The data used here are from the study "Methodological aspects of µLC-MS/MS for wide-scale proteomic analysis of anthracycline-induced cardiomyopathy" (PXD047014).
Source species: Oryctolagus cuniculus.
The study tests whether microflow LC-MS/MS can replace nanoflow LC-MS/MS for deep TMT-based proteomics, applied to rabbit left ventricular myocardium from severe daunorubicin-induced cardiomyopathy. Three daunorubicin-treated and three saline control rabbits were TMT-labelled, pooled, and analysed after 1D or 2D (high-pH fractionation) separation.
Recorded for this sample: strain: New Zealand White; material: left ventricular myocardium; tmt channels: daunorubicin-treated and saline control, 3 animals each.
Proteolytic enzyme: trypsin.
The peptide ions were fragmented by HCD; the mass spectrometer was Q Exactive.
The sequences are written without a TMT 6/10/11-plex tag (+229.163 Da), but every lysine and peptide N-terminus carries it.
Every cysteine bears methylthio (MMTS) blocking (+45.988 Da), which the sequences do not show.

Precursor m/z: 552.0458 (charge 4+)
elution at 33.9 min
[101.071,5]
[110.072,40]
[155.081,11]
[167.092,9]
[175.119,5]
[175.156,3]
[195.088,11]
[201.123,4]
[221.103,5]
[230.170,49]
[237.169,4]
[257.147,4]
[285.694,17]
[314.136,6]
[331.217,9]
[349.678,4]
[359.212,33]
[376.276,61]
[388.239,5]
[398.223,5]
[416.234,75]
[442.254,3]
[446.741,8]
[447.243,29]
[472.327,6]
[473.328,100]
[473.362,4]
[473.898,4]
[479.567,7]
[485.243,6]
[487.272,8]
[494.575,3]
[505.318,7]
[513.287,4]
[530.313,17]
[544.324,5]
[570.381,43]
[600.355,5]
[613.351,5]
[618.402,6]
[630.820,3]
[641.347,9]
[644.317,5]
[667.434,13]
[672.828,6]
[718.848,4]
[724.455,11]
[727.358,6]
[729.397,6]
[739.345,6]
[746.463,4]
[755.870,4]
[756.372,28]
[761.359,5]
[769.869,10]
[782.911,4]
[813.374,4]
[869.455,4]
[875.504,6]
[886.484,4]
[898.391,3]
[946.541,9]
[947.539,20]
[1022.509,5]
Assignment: EGPQDLH[Oxidation]QHGHGPPPK (confidence 80%); EGPQDLHQH[Oxidation]GHGPPPK (confidence 10%)
Too few site-determining ions to place the modification firmly.
Matched peaks under the best match: Imm-Q at 101.071; Imm-H at 110.072; internal GP at 155.081; internal HG-CO at 167.092; internal HG at 195.088; intact tag at 230.170; y2(2+) at 237.169; y3(2+) at 285.694; a1 at 331.217; b1 at 359.212; y1 at 376.276; a2 at 388.239; b2-H2O at 398.223; b2 at 416.234; y2 at 473.328; b11(3+) at 494.575; b3 at 513.287; y3 at 570.381; a4 at 613.351; b4 at 641.347; b9(2+) at 644.317; y4 at 667.434; b10(2+) at 672.828; y5 at 724.455; b5-NH3 at 739.345; b5 at 756.372; b12-NH3(2+) at 761.359; b12(2+) at 769.869; y12(2+) at 782.911; b6 at 869.455; b7 at 1022.509